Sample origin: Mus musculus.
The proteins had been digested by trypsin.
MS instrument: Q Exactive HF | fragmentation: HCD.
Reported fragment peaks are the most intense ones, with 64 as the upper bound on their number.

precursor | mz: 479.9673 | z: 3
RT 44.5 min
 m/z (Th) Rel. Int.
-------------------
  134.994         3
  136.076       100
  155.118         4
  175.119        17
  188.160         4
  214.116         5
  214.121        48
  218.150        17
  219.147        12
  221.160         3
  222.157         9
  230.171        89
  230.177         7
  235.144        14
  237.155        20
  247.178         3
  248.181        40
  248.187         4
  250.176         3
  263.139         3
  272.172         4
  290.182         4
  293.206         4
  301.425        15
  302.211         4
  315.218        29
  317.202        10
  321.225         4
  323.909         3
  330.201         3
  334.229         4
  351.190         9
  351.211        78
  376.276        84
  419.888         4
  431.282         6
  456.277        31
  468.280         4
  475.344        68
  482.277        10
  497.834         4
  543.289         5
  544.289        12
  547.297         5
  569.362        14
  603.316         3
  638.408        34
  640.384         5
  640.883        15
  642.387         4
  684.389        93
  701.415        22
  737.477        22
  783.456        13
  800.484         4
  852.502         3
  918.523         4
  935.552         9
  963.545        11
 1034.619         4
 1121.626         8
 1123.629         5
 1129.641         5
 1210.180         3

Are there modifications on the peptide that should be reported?
Yes. Present: a TMT 6/10/11-plex tag on the N-terminus and a TMT 6/10/11-plex tag on K8.

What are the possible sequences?
- (tmt)-SRLDVYVK(tmt) (99%)

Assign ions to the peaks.
136.076 (immonium Y), 684.389 (b4-NH3), 230.171 (tag ion), 376.276 (y1), 351.211 (b4 2+), 475.344 (y2), 638.408 (y3), 456.277 (b2-NH3), 701.415 (b4), 737.477 (y4), 237.155 (b2 2+), 569.362 (b3-NH3), 235.144 (VY-CO internal), 783.456 (b5-NH3), 963.545 (b6), 482.277 (b6 2+), 317.202 (b1), 935.552 (a6), 800.484 (b5), 263.139 (VY internal), 852.502 (y5)

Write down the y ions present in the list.
y1, y2, y3, y4 and y5.

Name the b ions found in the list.
b1, b2, b4, b5 and b6.

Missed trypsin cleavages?
Yes; the enzyme missed 1, after R2.

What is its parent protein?
Lipase (Lipo3, Q3UT41), residues 270 to 277; number of other genes with the same peptide: 2.